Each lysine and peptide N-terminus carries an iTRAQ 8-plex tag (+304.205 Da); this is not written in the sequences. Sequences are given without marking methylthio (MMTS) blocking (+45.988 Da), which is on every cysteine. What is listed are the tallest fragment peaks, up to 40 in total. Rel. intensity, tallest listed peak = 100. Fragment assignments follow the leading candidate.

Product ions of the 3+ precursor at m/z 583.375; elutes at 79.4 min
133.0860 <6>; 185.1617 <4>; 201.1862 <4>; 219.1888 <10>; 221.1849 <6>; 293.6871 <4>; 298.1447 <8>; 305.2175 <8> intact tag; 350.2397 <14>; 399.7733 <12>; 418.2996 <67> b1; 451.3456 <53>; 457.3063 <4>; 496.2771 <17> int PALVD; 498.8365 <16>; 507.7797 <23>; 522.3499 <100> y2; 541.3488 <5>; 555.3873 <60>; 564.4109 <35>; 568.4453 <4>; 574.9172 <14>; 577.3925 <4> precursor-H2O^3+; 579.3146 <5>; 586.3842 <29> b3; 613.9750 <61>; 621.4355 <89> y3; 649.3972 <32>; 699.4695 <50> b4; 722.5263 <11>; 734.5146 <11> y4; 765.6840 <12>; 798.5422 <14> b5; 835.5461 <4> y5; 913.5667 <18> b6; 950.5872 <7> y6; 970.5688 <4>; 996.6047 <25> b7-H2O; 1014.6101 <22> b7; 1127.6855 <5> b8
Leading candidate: IPALVDTLVAK
Estimated confidence: 99%
Modifications: only the fixed ones
Intensity explained: 54%
Cleavages seen: 8 of 10
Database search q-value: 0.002

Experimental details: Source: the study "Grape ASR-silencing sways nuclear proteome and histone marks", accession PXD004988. Sample origin: Vitis vinifera. Sample conditions: strain: 41B embryogenic cell line; material: nuclei of embryogenic suspension cells; medium: half-strength MS medium with glycerol, maltose and naphthoxyacetic acid; extract: NaCl fraction (nucleosolic proteins); itraq mix: wild type (4 channels) and VvMSA-RNAi (4 channels). Digested with trypsin. Mass spectrometer: LTQ Orbitrap Velos.